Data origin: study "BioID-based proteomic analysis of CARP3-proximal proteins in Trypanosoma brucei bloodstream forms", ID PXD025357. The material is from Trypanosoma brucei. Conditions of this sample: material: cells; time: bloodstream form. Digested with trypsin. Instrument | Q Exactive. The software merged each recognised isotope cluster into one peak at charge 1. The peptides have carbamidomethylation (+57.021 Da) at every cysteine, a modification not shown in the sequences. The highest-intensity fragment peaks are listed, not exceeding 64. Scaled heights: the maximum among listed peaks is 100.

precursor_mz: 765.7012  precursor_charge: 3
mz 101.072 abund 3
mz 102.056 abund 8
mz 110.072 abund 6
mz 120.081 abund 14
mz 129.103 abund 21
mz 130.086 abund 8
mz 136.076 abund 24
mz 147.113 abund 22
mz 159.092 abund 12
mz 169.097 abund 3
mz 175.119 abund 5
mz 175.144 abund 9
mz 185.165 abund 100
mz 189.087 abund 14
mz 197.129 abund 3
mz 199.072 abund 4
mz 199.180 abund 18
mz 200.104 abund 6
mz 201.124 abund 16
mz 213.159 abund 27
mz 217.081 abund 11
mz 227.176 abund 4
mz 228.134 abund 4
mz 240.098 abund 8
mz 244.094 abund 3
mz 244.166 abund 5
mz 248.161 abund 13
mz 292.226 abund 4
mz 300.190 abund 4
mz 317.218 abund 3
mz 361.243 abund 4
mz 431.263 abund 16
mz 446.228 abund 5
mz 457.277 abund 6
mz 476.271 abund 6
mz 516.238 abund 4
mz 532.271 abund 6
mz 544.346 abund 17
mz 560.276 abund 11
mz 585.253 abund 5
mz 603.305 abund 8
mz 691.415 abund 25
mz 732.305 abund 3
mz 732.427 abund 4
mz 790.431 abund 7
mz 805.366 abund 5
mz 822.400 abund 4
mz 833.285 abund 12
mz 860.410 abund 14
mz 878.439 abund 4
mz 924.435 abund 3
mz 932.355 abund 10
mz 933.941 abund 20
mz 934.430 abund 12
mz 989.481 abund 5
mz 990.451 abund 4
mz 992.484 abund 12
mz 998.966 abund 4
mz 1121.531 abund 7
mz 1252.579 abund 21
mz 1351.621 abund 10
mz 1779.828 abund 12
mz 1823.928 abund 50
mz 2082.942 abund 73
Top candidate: VISESGIEEVMESDKADDITK - 0.99
Modified residues: none; Calculated mass: 2294.0835 Da; Precursor mass error: -0.8 ppm; Intensity explained: 52%; Backbone bonds with an ion: 13 of 20; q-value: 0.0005; Source protein: Eukaryotic translation initiation factor 3 subunit L (Tb10.70.2570, Q38BD7); Location: 162-182; Neutral mass: 2294.082 Da
Interpreted peaks:
- a(2), 185.165
- y(19), 2082.942
- b(2), 213.159
- y(1), 147.113
- y(1)-H2O, 129.103
- y(11), 1252.579
- y(17)²⁺, 933.941
- IS internal, 201.124
- SE-CO internal, 189.087
- y(2), 248.161
- y(16), 1779.828
- y(9), 992.484
- SE internal, 217.081
- immonium E, 102.056
- y(1)-NH3, 130.086
- y(10), 1121.531
- y(7), 790.431
- y(4), 476.271
- y(14)²⁺, 805.366
- SE-H2O internal, 199.072
- b(3), 300.190
- y(3), 361.243